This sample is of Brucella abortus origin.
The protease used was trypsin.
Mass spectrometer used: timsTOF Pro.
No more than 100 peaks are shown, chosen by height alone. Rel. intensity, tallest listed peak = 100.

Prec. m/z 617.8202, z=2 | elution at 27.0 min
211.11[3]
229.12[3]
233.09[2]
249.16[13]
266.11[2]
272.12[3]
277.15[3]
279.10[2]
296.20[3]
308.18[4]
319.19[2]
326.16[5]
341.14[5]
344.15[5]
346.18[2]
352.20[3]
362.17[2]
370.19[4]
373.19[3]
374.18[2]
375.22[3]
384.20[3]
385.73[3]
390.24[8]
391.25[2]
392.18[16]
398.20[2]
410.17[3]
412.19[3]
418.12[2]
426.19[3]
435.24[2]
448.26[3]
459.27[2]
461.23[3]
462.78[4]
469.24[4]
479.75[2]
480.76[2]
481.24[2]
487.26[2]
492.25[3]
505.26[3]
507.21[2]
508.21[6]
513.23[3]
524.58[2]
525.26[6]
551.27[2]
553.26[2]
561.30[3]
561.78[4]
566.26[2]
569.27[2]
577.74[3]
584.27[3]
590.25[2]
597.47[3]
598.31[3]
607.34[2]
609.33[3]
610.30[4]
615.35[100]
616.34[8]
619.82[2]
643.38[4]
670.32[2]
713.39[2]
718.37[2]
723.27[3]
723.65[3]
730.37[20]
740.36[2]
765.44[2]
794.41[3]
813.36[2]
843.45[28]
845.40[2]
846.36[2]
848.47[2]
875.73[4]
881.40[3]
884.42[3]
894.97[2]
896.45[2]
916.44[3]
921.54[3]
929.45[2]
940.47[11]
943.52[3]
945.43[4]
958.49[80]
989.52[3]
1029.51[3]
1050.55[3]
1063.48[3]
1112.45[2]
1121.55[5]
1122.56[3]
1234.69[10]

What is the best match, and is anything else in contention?
LYDLDPQATAK (prob. 0.99)

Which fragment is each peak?
319.19 = y3, 390.24 = y4, 615.35 = y6, 308.18 = y6^2, 730.37 = y7, 843.45 = y8, 958.49 = y9, 479.75 = y9^2, 1121.55 = y10, 277.15 = b2, 392.18 = b3, 505.26 = b4, 845.40 = b7, 916.44 = b8, 598.31 = y6-NH3, 940.47 = y9-H2O, 374.18 = b3-H2O, 487.26 = b4-H2O, 249.16 = a2, 229.12 = internal DL, 279.10 = internal YD, 344.15 = internal DLD, 398.20 = internal PQAT, 469.24 = internal PQATA, 507.21 = internal YDLD, 1122.56 = y10 iso1